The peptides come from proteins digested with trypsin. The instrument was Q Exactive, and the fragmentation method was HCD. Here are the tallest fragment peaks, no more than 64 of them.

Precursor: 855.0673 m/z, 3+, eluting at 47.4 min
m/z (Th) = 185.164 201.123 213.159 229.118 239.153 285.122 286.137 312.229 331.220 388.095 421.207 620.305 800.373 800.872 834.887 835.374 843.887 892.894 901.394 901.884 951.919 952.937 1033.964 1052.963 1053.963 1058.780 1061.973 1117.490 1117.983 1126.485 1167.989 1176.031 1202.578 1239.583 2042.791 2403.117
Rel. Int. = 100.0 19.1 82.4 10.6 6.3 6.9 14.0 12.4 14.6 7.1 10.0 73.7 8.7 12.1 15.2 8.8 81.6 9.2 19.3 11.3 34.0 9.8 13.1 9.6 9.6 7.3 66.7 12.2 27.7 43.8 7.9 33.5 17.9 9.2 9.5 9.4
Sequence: VIVEGYTDSTGSDSYNQSLSERR [0.90]
Mods: none; Formula: C106H167N31O43; Mass error: -1.3 ppm; Share of listed intensity explained: 85%; Bonds covered: 9 of 22; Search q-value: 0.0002; Neutral mass: 2562.180 Da
Assignments:
mz,ion
185.164,a2
213.159,b2
843.887,y15++
620.305,y10++
1061.973,y19++
1126.485,y20++
951.919,y17++
1176.031,y21++
1117.983,y20-NH3++
901.394,y16++
201.123,internal SL
834.887,y15-H2O++
331.220,y2
286.137,internal VEG
312.229,b3
1117.490,y20-H2O++
800.872,y14++ iso1
229.118,internal VE
1052.963,y19-H2O++
1239.583,y10
892.894,y16-NH3++
835.374,y15-NH3++
800.373,y14++